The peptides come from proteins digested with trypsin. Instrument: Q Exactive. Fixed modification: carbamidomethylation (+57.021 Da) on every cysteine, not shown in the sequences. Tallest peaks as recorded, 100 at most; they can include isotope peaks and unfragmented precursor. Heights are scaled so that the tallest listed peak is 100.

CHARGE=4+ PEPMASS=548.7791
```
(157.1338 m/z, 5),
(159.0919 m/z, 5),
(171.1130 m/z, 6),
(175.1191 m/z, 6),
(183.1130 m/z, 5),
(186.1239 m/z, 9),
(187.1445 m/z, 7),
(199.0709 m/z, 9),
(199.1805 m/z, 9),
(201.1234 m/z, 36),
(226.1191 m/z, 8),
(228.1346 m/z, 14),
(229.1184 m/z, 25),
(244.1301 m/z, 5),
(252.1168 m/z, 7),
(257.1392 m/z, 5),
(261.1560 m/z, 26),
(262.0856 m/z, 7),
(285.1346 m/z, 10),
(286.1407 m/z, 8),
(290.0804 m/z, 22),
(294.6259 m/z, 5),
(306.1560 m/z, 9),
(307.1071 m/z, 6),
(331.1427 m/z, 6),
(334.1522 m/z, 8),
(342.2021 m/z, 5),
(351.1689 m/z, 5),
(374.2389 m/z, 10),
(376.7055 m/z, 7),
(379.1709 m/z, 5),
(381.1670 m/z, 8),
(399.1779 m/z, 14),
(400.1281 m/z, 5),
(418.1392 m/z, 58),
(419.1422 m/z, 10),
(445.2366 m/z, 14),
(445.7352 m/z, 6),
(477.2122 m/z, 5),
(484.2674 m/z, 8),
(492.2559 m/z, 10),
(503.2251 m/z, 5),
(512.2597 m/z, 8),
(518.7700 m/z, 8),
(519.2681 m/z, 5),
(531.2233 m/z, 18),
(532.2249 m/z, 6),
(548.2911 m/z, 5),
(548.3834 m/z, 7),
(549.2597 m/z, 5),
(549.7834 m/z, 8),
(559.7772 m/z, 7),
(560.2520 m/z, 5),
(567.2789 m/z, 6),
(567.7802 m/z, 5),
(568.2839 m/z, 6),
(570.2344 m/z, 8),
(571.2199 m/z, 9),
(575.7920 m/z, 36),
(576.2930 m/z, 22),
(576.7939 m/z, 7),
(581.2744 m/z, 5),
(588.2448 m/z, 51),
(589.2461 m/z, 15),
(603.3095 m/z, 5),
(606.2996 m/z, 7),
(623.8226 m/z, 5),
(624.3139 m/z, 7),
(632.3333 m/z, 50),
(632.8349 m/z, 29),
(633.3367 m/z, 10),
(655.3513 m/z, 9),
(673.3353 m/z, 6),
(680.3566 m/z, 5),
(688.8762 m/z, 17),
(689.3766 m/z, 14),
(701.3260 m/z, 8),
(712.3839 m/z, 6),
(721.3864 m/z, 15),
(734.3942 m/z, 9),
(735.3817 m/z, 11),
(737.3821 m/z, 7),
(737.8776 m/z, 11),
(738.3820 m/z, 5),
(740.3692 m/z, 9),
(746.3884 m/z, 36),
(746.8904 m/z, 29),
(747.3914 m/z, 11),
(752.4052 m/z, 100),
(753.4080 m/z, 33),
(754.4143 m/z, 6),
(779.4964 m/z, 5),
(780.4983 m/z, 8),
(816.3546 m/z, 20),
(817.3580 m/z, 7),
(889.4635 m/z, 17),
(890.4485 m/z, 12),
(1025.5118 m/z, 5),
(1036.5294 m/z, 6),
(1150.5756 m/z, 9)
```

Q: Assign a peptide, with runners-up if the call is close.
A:
1. CEQLGIDLLNFHPGSHLNK	very high

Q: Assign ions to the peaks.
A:
y2: 261.1560
y3: 374.2389
y6: 655.3513
y7: 752.4052
y7(2+): 376.7055
y8: 889.4635
y8(2+): 445.2366
y9: 1036.5294
y9(2+): 518.7700
y10: 1150.5756
y10(2+): 575.7920
y11(2+): 632.3333
y12(2+): 688.8762
y13(2+): 746.3884
b2: 290.0804
b3: 418.1392
b4: 531.2233
b5: 588.2448
b6: 701.3260
b7: 816.3546
y2-NH3: 244.1301
y7-H2O: 734.3942
y7-NH3: 735.3817
y10-NH3(2+): 567.2789
y11-NH3(2+): 623.8226
y12-NH3(2+): 680.3566
y13-H2O(2+): 737.3821
y13-NH3(2+): 737.8776
b3-H2O: 400.1281
b5-H2O: 570.2344
b5-NH3: 571.2199
a2: 262.0856
a4: 503.2251
a5: 560.2520
a6: 673.3353
internal LG: 171.1130
internal ID-CO: 201.1234
internal LN: 228.1346
internal ID: 229.1184
internal FH-CO: 257.1392
internal FH: 285.1346
internal GID: 286.1407
internal IDL: 342.2021
internal HPGS: 379.1709
internal NFH: 399.1779
internal PGSHL: 492.2559
internal LNFH: 512.2597
internal PGSHLN: 606.2996
b3 13C: 419.1422
y8(2+) 13C: 445.7352
y9(2+) 13C: 519.2681
b4 13C: 532.2249
y10-NH3(2+) 13C: 567.7802
y10-NH3(2+) 13C2: 568.2839
y10(2+) 13C: 576.2930
y10(2+) 13C2: 576.7939
b5 13C: 589.2461
y11-NH3(2+) 13C: 624.3139
y11(2+) 13C: 632.8349
y11(2+) 13C2: 633.3367
y12(2+) 13C: 689.3766
y13-NH3(2+) 13C: 738.3820
y13(2+) 13C: 746.8904
y13(2+) 13C2: 747.3914
y7 13C: 753.4080
y7 13C2: 754.4143
b7 13C: 817.3580

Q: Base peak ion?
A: The ion observed at m/z 752.4052 is y7. It represents the last 7 residues (PGSHLNK), charge 1+.

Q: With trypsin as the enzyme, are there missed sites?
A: Zero missed sites.